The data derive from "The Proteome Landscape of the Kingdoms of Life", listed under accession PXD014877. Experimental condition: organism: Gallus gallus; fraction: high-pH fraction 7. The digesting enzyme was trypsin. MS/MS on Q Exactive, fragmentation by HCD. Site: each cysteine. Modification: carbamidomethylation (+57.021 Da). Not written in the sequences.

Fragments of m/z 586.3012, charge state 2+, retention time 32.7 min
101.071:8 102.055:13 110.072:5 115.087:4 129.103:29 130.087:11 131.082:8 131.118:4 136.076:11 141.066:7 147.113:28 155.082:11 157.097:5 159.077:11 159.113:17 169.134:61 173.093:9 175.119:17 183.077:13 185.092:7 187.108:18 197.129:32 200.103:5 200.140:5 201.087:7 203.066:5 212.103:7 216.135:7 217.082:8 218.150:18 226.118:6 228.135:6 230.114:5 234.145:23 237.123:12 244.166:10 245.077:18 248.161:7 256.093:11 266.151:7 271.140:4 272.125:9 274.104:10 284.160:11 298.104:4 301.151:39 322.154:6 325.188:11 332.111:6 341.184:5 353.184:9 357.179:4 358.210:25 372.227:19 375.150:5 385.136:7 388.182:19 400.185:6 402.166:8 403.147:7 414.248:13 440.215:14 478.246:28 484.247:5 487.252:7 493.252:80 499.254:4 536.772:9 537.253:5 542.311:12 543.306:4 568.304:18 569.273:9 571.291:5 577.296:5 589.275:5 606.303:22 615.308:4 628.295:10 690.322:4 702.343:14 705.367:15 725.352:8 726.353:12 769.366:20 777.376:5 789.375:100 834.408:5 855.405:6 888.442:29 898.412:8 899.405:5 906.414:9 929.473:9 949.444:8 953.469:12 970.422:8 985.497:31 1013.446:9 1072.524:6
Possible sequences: {"VSPVSSQEPNK": "99%"}
Mods: none
Precursor error: -0.2 ppm
Cleavages seen: 9 of 10
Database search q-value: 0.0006
From protein: Zinc finger protein 40 (HIVEP1, A0A8V0Y7E4)
Protein positions: 1181-1191
Protein's organism: Gallus gallus
Residues whose order the peaks leave open: P9-N10
Fragment annotation: immonium Q at 101.071, immonium E at 102.055, y1-H2O at 129.103, y1-NH3 at 130.087, y1 at 147.113, a2 at 159.113, b2 at 187.108, b3-H2O at 266.151, b3 at 284.160, y3-NH3 at 341.184, y3 at 358.210, y9-H2O(2+) at 484.247, y4 at 487.252, y9(2+) at 493.252, int PVSSQ at 499.254, y10(2+) at 536.772, p-H2O(2+) at 577.296, y5 at 615.308, int PVSSQE at 628.295, y6 at 702.343, y7 at 789.375, y8 at 888.442, y9 at 985.497, y10 at 1072.524